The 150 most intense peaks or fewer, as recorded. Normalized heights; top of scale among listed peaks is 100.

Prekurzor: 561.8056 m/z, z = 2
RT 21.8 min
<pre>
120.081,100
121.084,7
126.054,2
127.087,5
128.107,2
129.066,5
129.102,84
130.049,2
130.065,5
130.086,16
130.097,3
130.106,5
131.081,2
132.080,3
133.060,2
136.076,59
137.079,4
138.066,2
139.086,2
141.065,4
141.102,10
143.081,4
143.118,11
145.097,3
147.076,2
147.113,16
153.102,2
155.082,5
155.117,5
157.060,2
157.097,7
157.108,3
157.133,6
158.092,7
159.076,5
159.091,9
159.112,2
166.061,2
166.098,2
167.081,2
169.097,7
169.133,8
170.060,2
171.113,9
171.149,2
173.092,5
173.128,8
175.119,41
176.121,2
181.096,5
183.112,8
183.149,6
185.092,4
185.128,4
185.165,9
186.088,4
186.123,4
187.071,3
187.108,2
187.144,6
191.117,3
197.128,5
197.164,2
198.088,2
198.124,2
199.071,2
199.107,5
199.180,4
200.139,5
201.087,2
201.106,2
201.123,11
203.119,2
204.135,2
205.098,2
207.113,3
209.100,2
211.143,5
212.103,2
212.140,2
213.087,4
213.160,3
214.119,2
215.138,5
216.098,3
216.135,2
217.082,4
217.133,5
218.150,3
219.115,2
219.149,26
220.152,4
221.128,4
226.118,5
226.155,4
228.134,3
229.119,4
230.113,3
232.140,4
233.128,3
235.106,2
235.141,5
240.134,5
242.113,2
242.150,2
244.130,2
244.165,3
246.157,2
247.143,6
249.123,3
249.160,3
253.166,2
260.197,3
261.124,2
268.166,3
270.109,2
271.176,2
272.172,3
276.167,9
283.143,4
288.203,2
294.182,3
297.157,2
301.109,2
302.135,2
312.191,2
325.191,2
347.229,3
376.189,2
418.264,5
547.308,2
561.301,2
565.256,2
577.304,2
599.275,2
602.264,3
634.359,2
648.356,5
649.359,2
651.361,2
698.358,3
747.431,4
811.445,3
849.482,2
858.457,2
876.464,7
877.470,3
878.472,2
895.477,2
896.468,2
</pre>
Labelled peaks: [(147.113, "y1"), (260.197, "y2"), (347.229, "y3"), (418.264, "y4"), (547.308, "y5"), (648.356, "y6"), (747.431, "y7"), (876.464, "y8"), (247.143, "b2"), (376.189, "b3"), (129.102, "y1-18"), (130.086, "y1-17"), (858.457, "y8-18"), (219.149, "a2"), (302.135, "int(TEA)"), (120.081, "F immonium"), (121.084, "F immonium iso1"), (220.152, "a2 iso1"), (649.359, "y6 iso1"), (877.470, "y8 iso1"), (878.472, "y8 iso2")]
Proposed peptide: FVEVTEASLK (99%)
Mods: none
Precursor error: -0.2 ppm
Bonds covered: 8 of 9
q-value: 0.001
Precursor neutral mass: 1121.597 Da
Residues whose order the peaks leave open: F1-V2

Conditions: Freeze-dried biomass EPS extracted in 0.1 M NaOH at 80 °C, dialysed; bead beating in B-PER/TEAB, acetone precipitation, DTT/IAA, trypsin, Oasis HLB cleanup; label-free DDA shotgun proteomics on EASY nLC 1200 with Q Exactive Plus. Experimental condition: organism: polyphosphate accumulating organism enrichment (Ca. Accumulibacter, Dechloromonas); material: extracellular polymeric substances of enrichment biomass; treatment: 13C-acetate labelling; medium: mineral medium with acetate and yeast extract; setting: anaerobic-aerobic sequencing batch reactor, end of aerobic phase; extract: alkaline EPS extraction (0.1 M NaOH, 80 °C). Digested with trypsin. Ion dissociation was performed by HCD.